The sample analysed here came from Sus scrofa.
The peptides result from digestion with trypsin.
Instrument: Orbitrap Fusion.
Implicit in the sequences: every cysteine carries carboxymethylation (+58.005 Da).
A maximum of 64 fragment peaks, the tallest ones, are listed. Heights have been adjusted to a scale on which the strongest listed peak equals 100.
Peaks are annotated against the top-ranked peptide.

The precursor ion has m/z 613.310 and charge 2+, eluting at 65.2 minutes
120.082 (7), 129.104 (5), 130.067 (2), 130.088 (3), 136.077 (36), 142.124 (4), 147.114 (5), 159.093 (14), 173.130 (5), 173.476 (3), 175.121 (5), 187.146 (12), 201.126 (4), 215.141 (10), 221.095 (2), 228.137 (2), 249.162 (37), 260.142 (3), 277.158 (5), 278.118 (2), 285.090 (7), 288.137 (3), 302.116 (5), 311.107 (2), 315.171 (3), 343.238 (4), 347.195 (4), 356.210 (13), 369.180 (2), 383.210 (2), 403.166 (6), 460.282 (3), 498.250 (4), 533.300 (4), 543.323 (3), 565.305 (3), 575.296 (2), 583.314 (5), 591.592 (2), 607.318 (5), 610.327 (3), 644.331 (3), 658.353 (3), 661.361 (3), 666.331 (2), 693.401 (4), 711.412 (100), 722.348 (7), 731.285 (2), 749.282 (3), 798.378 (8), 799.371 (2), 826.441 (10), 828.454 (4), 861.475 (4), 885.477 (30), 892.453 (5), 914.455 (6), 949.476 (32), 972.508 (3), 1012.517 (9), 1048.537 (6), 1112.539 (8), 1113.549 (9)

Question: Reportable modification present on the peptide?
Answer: Yes, namely oxidation on M7.

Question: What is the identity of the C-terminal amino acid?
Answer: K (lysine).

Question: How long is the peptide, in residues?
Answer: 11 residues.

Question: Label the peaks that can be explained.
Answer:
y1 +K: 147.114
y3 +AE: 347.195
y4 +L: 460.282
y5 +M[Oxidation]: 607.318
y6 +D: 722.348
y8 +GL: 892.453
y9 +G: 949.476
y10 +Y: 1112.539
b2 +IY: 277.158
y1-H2O: 129.104
y1-NH3: 130.088
y8-CH4SO: 828.454
y9-CH4SO: 885.477
y10-CH4SO: 1048.537
a2: 249.162
GGL internal: 228.137
YGG internal: 278.118
immonium Y: 136.077
y10 iso1: 1113.549

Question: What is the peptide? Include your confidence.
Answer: IYGGLDM[Oxidation]LAEK (near certain, 99%)
Likely interfering peptide: ITWDPPSSPVK [z=2] - b2 215.141, y3 343.238, y7 711.412, y8 826.441, y9 1012.517